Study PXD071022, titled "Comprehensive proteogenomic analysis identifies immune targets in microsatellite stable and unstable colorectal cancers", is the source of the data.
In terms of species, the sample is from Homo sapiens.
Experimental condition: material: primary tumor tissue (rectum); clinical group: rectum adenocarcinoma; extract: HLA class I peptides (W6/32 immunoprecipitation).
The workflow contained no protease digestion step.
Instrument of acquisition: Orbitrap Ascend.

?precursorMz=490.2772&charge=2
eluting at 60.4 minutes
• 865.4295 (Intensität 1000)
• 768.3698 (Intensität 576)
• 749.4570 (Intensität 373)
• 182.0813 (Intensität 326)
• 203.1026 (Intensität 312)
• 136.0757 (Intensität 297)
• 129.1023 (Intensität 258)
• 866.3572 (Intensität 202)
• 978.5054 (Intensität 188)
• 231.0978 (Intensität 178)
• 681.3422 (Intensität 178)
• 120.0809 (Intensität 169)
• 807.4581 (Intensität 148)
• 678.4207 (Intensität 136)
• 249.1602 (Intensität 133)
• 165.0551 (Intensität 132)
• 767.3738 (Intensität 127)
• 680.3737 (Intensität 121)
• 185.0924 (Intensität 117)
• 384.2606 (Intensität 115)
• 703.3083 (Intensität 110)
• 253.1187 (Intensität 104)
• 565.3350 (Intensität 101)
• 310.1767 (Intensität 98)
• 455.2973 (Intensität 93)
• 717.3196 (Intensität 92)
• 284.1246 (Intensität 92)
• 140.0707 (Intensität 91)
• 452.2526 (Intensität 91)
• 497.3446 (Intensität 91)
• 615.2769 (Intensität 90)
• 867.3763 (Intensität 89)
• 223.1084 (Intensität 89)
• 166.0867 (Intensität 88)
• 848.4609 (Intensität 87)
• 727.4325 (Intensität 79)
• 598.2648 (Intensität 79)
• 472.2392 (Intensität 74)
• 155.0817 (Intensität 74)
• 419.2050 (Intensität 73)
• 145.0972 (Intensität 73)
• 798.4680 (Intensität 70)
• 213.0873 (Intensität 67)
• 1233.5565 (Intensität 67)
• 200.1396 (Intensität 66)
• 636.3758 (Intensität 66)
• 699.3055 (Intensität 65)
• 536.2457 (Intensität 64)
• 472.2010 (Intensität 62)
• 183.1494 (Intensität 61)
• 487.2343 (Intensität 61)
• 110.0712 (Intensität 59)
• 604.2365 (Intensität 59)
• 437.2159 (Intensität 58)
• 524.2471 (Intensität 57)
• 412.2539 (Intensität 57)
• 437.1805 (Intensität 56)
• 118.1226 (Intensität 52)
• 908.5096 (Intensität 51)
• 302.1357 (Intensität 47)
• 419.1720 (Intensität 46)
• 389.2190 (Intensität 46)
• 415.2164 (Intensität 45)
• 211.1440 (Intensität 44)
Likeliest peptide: ATELLAAKY
Assignment confidence: very strong
Mods: none | Chemical formula: C45H74N10O14 | Error: +1.3 ppm | Cleavages seen: 7 of 8 | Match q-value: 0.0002 | Protein: Kinesin-like protein KIF3C (KIF3C, O14782) | Protein positions: 506-514 | Organism: Homo sapiens | Measured neutral mass: 978.540 Da
Ions assigned: 182.0813: y1; 310.1767: y2; 452.2526: y4; 565.3350: y5; 678.4207: y6; 807.4581: y7; 908.5096: y8; 302.1357: b3; 415.2164: b4; 798.4680: b8; 155.0817: b2-H2O; 284.1246: b3-H2O; 145.0972: a2; 136.0757: immonium Y